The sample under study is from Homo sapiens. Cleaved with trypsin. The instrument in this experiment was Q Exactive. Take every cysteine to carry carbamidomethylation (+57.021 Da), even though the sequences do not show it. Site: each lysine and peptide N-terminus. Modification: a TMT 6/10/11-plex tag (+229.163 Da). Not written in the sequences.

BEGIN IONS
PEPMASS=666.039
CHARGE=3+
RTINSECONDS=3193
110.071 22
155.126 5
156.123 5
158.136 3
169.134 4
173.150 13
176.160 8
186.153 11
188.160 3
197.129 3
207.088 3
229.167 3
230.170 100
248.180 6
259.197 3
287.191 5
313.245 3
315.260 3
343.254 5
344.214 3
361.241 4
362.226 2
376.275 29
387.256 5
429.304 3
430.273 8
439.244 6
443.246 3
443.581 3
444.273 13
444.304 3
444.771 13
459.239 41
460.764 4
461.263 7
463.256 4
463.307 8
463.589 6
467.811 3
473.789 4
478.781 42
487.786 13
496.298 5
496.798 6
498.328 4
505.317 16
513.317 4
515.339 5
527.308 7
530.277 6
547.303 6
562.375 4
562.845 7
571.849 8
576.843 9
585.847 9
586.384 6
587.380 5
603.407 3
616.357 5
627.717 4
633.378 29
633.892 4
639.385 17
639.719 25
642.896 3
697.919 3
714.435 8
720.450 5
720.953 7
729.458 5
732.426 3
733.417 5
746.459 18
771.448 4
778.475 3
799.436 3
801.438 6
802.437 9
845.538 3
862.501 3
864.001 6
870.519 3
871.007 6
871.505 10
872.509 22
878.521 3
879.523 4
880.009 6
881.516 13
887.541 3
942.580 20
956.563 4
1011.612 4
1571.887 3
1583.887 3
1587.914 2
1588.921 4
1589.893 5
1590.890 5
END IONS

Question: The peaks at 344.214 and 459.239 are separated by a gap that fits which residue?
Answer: Between the peaks lies a gap of 115.025, matching aspartate (D), for which the residue mass is 115.027.

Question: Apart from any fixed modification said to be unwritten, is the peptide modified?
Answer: Reportable modification: yes; phosphorylation on S6.

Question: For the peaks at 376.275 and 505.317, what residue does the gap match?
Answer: The peaks are 129.042 apart, matching glutamate (E) with residue mass 129.043.

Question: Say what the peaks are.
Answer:
  230.170 tag ion
  259.197 a1
  287.191 b1
  344.214 b2
  376.275 y1
  444.273 b5²⁺
  444.771 b5²⁺ M+1
  459.239 b3
  478.781 b6-H3PO4²⁺
  505.317 y2
  527.308 b7-H3PO4²⁺
  530.277 b4
  576.843 b8-H3PO4²⁺
  616.357 y3-NH3
  633.378 y3
  720.450 y9-H3PO4²⁺
  720.953 y9-H3PO4²⁺ M+1
  746.459 y4
  845.538 y5
  887.541 b5
  942.580 y6
  956.563 b6-H3PO4
  1011.612 y7-H3PO4

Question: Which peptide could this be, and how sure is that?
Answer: GGDAKS(ph)PVLQEK, near certain, 99%

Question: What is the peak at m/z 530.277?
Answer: It is b4 at m/z 530.277: the first 4 residues (GGDA), charge 1+.

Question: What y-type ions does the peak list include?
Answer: y1, y2, y3, y4, y5 and y6.

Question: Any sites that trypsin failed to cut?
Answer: 1, C-terminal to K5.